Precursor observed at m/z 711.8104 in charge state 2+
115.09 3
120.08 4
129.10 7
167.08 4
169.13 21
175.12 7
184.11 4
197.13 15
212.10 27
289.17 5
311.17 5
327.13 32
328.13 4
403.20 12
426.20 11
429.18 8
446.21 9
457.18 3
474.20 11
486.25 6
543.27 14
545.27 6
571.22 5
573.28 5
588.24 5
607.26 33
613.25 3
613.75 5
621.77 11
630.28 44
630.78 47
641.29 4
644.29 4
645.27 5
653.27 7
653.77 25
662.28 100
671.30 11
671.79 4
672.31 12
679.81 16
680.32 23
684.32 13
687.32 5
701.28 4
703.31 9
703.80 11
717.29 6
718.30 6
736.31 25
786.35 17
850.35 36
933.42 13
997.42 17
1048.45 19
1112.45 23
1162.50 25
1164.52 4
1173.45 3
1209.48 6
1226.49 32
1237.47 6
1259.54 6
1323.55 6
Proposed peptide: VPNDFNEGM[Oxidation]NNR - 99%
Modifications: oxidation on M9
Precursor mass error: +4.8 ppm
Bond coverage: 10 of 11
Measured neutral mass: 1421.606 Da
Labelled peaks: 175.12 is y1 | 289.17 is y2 | 403.20 is y3 | 607.26 is y5 | 736.31 is y6 | 850.35 is y7 | 997.42 is y8 | 1112.45 is y9 | 1226.49 is y10 | 613.75 is y10++ | 1323.55 is y11 | 662.28 is y11++ | 197.13 is b2 | 311.17 is b3 | 426.20 is b4 | 573.28 is b5 | 687.32 is b6 | 486.25 is y4-CH4SO | 543.27 is y5-CH4SO | 672.31 is y6-CH4SO | 718.30 is y6-H2O | 786.35 is y7-CH4SO | 933.42 is y8-CH4SO | 1048.45 is y9-CH4SO | 1162.50 is y10-CH4SO | 1209.48 is y10-NH3 | 630.28 is y11-CH4SO++ | 653.27 is y11-H2O++ | 653.77 is y11-NH3++ | 169.13 is a2 | 545.27 is a5 | 679.81 is precursor-CH4SO++ | 703.31 is precursor-NH3++ | 184.11 is int PN-CO | 212.10 is int PN | 327.13 is int PND | 474.20 is int PNDF | 588.24 is int PNDFN | 717.29 is int PNDFNE | 120.08 is immonium F | 630.78 is y11-CH4SO++ isotope | 680.32 is precursor-CH4SO++ isotope | 703.80 is precursor-NH3++ isotope

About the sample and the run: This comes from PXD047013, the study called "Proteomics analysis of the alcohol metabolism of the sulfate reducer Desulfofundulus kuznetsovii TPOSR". Sampled organism(s): Desulfofundulus sp. TPOSR. Sample details: strain: TPOSR (DSM 110707); genome: GCF_011393055.1; material: cells; treatment: methanol (20 mM) as electron donor; time: mid-exponential phase. The protein sample was treated with trypsin for digestion. Fragment spectra were generated by HCD and measured on Orbitrap Exploris 480.